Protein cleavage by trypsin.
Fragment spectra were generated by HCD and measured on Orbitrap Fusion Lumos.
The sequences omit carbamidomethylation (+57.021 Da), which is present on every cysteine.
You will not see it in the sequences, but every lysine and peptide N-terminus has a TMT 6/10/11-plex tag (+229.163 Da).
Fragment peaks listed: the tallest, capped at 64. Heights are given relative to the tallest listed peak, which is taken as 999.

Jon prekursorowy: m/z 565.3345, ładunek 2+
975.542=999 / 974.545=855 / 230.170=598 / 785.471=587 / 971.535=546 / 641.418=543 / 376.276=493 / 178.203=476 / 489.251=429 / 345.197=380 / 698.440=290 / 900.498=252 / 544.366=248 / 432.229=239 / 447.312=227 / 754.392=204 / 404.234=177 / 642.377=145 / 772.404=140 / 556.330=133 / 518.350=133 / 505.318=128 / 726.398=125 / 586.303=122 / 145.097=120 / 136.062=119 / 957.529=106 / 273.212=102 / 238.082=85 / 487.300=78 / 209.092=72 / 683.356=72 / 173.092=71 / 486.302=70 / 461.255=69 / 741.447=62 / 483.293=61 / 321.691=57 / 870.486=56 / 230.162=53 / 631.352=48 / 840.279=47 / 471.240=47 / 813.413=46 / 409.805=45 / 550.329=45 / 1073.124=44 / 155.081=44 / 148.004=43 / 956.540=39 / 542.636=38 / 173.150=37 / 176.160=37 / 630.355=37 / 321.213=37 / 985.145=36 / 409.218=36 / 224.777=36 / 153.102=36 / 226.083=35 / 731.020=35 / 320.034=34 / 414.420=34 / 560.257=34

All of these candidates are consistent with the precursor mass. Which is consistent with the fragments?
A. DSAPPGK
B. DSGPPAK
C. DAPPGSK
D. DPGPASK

DSGPPAK, option B.

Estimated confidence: 0.99
Fragment assignments: int GP 155.08, tag ion 230.17, y4++ 321.21, b1+ 345.20, y1+ 376.28, a2+ 404.23, b2+ 432.23, y2+ 447.31, a3+ 461.26, b3-H2O+ 471.24, b3+ 489.25, y3+ 544.37, parent-H2O++ 556.33, b4+ 586.30, y4+ 641.42, b5+ 683.36, y5+ 698.44, a6+ 726.40, b6+ 754.39, y6+ 785.47